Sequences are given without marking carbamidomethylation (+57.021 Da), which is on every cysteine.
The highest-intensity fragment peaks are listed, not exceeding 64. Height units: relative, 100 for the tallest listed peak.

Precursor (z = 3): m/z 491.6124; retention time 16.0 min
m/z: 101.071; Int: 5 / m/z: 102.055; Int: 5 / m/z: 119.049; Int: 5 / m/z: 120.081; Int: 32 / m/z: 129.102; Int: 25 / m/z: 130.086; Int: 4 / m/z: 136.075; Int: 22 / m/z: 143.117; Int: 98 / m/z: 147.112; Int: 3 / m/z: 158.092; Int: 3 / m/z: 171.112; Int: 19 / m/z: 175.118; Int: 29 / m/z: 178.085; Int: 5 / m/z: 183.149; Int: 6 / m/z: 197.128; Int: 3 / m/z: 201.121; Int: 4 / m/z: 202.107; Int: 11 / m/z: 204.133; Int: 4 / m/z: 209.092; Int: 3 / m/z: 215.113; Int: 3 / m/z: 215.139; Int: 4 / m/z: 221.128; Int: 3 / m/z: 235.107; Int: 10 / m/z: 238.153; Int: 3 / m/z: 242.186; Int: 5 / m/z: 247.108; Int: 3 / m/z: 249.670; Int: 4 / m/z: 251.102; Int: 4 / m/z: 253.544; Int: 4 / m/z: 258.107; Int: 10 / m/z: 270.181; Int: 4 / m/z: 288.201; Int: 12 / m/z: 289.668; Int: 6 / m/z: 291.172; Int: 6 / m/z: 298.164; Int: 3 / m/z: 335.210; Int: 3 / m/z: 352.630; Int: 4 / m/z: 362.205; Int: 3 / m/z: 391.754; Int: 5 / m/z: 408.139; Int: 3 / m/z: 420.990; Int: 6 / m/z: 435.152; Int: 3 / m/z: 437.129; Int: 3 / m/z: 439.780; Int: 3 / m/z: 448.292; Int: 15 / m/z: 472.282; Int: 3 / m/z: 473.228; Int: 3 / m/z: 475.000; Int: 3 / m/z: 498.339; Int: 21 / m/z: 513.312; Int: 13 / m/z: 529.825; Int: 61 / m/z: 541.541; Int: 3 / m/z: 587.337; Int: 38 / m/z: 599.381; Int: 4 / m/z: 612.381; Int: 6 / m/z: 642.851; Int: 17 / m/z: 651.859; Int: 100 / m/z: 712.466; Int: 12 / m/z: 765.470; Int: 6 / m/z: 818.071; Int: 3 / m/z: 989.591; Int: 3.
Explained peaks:
651.86 → y10++
143.12 → a2+
529.83 → y8++
587.34 → y9++
175.12 → y1+
136.08 → Y immonium
171.11 → b2+
642.85 → y10-H2O++
448.29 → y7++
513.31 → y4+
765.47 → y6-NH3+
101.07 → Q immonium
391.75 → y6++
102.06 → E immonium
408.14 → internal EDY
335.21 → y5++
439.78 → y7-NH3++
158.09 → y1-NH3+
Match: GLEDYLIRPIQR
Confidence: very high, 99%
PTMs: none
Chemical formula: C66H109N19O19
Precursor error: +0.4 ppm
Bonds covered: 8 of 11
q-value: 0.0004
Precursor neutral mass: 1471.815 Da
Order not shown by the fragments: G1-L2, P9-Q11

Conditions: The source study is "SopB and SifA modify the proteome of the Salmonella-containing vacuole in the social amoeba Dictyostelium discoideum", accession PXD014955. Species listed for the study: Dictyostelium discoideum and Salmonella enterica subsp. enterica serovar Typhimurium str. 14028S. Recorded for this sample: fraction: gel slice 3. Proteins were proteolysed with trypsin. The mass spectrometer used was Q Exactive, with HCD as the fragmentation method.